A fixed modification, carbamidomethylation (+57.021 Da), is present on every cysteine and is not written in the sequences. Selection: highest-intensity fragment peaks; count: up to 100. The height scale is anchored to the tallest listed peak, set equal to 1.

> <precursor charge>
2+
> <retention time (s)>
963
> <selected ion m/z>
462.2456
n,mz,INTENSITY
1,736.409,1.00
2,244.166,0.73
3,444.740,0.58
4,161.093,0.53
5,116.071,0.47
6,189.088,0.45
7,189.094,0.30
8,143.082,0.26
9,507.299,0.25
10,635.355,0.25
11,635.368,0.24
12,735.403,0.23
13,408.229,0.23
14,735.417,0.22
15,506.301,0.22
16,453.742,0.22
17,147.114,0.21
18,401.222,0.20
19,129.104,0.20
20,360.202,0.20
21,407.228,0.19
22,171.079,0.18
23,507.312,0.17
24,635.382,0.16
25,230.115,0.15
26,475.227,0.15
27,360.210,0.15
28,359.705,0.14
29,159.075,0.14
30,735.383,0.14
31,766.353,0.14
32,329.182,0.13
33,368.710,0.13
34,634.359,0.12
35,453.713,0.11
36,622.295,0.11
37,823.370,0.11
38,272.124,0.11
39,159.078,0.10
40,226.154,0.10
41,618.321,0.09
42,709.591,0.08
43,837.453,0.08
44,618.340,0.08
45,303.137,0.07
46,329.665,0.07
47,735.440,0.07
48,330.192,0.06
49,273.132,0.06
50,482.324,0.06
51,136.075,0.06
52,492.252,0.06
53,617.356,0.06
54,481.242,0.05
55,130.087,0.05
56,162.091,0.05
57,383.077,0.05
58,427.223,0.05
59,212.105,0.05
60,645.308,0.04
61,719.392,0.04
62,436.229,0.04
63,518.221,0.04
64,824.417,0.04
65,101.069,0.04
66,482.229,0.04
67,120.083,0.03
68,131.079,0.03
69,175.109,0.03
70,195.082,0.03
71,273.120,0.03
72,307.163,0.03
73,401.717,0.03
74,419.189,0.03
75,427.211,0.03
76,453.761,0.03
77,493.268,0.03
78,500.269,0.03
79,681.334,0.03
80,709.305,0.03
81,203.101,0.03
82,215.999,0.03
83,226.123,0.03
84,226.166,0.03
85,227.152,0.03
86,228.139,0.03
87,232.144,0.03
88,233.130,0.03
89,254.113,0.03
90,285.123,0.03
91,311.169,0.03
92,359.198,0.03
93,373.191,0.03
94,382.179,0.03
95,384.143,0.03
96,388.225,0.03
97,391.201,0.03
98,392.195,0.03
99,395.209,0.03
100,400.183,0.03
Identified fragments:
101.069: Imm-Q
129.104: y1-H2O
130.087: y1-NH3
136.075: Imm-Y
147.114: y1
161.093: a2
171.079: b2-H2O
189.088: b2
226.154: y2-H2O
244.166: y2
272.124: b3-H2O
311.169: int. TQV-H2O
329.182: int. TQV
359.198: y6-H2O^2
391.201: int. QVY
400.183: b4-H2O
407.228: y3
492.252: int. TQVY
506.301: y4
634.359: y5
735.403: y6
Proposed peptide: STTQVYPK
Probability correct: 0.99
Modified residues: none
Formula: C41H66N10O14
Calculated mass: 922.4760 Da
Precursor mass error: +0.7 ppm
Intensity explained: 30%
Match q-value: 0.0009
Neutral mass: 922.477 Da
Residues whose order the peaks leave open: S1-T2

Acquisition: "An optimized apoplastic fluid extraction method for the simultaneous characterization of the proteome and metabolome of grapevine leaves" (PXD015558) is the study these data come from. The sample analysed here came from Vitis vinifera. The study optimises a vacuum-infiltration-centrifugation method to extract apoplastic fluid from grapevine leaves for simultaneous proteome and metabolome profiling. Two cultivars, Trincadeira and Regent, were sampled from clonal plants. Proteins were fractionated by 1D gel and digested in-gel. Sample details: material: leaf apoplastic fluid; extract: apoplastic proteins, methanol/ammonium acetate precipitated, in-gel trypsin digest. Proteolysis was carried out with trypsin. Spectra from TripleTOF 6600.